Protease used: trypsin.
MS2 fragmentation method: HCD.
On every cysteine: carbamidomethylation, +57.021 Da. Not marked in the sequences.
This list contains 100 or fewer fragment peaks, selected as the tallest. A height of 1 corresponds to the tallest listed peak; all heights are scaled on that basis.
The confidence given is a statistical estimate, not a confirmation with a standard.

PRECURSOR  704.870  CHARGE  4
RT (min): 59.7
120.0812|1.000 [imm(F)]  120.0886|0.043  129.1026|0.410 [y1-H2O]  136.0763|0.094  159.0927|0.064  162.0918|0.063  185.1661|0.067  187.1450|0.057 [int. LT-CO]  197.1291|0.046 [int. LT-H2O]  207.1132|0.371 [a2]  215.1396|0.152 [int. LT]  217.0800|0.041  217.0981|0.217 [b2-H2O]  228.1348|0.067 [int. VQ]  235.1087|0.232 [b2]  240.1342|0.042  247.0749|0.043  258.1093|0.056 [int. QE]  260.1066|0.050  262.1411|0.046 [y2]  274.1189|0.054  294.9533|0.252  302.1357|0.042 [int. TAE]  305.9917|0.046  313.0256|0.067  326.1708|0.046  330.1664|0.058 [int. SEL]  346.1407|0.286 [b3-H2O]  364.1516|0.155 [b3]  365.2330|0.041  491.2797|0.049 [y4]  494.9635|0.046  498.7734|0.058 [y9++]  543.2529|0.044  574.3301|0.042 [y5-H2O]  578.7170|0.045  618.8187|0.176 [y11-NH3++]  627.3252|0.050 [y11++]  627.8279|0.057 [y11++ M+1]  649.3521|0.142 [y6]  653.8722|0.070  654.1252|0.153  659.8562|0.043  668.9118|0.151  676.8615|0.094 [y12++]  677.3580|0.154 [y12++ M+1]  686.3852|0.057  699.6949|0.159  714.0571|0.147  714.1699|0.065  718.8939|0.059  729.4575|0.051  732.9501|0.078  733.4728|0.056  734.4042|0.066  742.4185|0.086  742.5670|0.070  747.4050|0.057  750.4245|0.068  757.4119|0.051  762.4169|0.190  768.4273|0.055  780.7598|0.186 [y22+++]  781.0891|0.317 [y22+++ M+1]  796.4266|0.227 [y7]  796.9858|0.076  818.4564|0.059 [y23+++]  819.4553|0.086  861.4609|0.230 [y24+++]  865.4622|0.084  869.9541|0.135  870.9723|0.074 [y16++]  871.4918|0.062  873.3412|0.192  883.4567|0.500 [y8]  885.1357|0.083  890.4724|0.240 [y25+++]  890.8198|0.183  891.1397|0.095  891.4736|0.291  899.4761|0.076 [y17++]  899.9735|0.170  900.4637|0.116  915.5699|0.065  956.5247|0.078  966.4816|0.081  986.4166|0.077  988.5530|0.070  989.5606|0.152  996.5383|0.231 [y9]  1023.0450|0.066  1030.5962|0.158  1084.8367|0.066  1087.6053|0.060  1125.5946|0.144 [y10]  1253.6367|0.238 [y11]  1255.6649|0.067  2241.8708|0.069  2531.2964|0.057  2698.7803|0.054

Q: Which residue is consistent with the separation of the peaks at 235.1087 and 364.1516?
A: The distance between the peaks is 129.0429, which fits the residue mass of glutamate (E), 129.0426.

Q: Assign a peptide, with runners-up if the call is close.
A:
  FSELTAEKLGFAGLVQEISFGTTKDK: 0.90

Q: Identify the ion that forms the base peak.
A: You are looking at imm(F) at m/z 120.0812, which corresponds to the immonium ion of phenylalanine.